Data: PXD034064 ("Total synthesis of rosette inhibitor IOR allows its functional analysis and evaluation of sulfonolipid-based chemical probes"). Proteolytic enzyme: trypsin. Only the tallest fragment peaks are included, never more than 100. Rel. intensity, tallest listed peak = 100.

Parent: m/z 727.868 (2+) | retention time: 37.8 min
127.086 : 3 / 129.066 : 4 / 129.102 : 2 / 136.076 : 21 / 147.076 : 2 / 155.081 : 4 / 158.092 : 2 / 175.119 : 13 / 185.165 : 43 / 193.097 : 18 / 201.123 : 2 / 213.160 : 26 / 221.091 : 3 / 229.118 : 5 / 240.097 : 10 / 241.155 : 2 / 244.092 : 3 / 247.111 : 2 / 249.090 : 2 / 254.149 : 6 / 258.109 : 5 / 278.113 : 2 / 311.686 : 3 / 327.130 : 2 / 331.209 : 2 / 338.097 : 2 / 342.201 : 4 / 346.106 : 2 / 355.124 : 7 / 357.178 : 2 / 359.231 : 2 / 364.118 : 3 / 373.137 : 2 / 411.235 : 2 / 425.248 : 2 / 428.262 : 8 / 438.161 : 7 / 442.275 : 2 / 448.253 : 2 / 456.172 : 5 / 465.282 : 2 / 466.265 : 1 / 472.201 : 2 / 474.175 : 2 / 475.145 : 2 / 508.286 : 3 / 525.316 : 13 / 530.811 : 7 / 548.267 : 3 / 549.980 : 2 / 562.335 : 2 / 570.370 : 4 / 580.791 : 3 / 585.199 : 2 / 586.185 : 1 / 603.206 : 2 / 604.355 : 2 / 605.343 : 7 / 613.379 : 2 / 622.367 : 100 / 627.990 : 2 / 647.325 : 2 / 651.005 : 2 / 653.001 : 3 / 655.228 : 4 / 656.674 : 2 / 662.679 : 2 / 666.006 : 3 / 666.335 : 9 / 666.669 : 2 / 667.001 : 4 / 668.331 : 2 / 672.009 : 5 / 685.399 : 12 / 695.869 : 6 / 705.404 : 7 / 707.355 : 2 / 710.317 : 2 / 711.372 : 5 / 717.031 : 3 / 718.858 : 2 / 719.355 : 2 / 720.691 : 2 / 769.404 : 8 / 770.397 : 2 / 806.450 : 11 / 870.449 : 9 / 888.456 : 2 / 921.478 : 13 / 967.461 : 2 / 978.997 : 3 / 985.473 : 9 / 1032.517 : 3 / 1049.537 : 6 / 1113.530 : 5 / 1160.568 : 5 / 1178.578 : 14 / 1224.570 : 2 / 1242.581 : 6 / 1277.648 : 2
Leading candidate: IVEQDTM[+15.9949]PPPGVR [confident]
Formula: C62H103N17O21S; Monoisotopic mass: 1453.7235 Da; Precursor neutral mass: 1453.721 Da
Peaks accounted for: 622.367 y6, 185.165 a2, 213.160 b2, 1178.578 y11-CH4SO, 525.316 y5, 921.478 y9-CH4SO, 175.119 y1, 806.450 y8-CH4SO, 240.097 int. EQ-H2O, 870.449 y8, 985.473 y9, 428.262 y4, 769.404 y7, 705.404 y7-CH4SO, 355.124 int. EQD-H2O, 605.343 y6-NH3, 254.149 int. PGV, 1242.581 y11, 1049.537 y10-CH4SO, 695.869 precursor-CH4SO++, 1113.530 y10, 258.109 int. EQ, 229.118 int. VE, 342.201 b3, 155.081 int. PG, 244.092 int. QD, 311.686 y6++, 548.267 y10-H2O++, 364.118 int. DTM[+15.9949], 508.286 y5-NH3, 127.086 int. PG-CO, 201.123 int. VE-CO, 331.209 y3, 719.355 precursor-NH3++, 411.235 y4-NH3, 357.178 int. VEQ, 373.137 int. EQD, 249.090 int. TM[+15.9949], 1224.570 y11-H2O, 1277.648 y12-CH4SO, 158.092 y1-NH3, 448.253 int. PPPGV, 668.331 b6-H2O, 472.201 int. VEQD, 718.858 precursor-H2O++, 346.106 int. DTM[+15.9949]-H2O, 967.461 y9-H2O